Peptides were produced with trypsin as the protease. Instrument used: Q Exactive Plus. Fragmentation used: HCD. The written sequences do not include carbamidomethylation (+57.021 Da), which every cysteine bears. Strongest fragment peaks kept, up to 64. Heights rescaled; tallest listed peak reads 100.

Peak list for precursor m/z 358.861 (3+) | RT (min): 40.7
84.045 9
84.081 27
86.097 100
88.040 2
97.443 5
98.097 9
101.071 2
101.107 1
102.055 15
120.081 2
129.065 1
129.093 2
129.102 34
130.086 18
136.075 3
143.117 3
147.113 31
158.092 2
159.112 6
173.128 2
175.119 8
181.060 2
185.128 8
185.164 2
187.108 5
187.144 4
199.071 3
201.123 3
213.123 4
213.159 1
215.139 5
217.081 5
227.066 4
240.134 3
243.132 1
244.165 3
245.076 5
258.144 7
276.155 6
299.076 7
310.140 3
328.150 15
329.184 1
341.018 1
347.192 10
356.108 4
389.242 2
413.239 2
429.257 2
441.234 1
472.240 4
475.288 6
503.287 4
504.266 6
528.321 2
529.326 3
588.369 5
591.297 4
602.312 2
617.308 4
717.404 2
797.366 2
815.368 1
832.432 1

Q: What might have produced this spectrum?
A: IEDELKAEK
How sure: confident
Close rivals: nothing close

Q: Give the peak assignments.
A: y1+ (147.113) | y2+ (276.155) | y3+ (347.192) | y4+ (475.288) | y5+ (588.369) | y6+ (717.404) | y7+ (832.432) | b2+ (243.132) | y1-H2O+ (129.102) | y1-NH3+ (130.086) | y2-H2O+ (258.144) | y3-H2O+ (329.184) | y8-H2O++ (472.240) | a2+ (215.139) | int(ED-CO) (217.081) | int(ED-H2O) (227.066) | int(ED) (245.076) | E-H2O immonium (84.045) | K-NH3 immonium (84.081) | L/I immonium (86.097) | D immonium (88.040) | K immonium (101.107) | E immonium (102.055)

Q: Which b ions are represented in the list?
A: b2.